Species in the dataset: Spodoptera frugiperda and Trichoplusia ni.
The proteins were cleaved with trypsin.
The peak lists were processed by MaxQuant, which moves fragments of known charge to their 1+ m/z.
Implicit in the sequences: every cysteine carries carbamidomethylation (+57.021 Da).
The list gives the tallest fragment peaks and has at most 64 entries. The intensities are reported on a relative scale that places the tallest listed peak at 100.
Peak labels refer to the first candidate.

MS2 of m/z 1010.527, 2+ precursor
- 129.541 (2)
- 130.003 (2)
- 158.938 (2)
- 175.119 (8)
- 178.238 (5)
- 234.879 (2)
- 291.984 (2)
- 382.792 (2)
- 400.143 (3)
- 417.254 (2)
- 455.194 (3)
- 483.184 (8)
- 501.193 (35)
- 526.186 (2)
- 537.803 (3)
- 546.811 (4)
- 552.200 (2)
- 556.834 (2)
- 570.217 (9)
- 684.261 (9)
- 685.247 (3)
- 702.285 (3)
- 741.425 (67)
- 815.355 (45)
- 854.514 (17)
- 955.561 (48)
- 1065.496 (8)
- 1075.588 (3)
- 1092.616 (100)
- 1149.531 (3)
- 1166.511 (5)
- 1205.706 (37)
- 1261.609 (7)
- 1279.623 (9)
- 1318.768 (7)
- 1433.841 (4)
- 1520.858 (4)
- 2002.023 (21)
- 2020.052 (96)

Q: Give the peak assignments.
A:
mz,ion
175.119,y(1)
741.425,y(6)
854.514,y(7)
955.561,y(8)
1092.616,y(9)
546.811,y(9)^2
1205.706,y(10)
1318.768,y(11)
400.143,b(4)
501.193,b(5)
815.355,b(8)
1065.496,b(10)
1279.623,b(12)
1075.588,y(9)-17
537.803,y(9)-18^2
483.184,b(5)-18
570.217,b(6)-18
684.261,b(7)-18
685.247,b(7)-17
1149.531,b(11)-17
1261.609,b(12)-18
2020.052,p

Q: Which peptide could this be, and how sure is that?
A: [Gln->pyro-Glu]-QSSNTSNLIHTIPNIIER (confidence 0.99)

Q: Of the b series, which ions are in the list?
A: b4, b5, b8, b10 and b12.

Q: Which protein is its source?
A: Fumarylacetoacetate hydrolase domain-containing protein 2 isoform X2 (LOC113494914, A0A7E5VLT0, Trichoplusia ni), residues 254 to 271.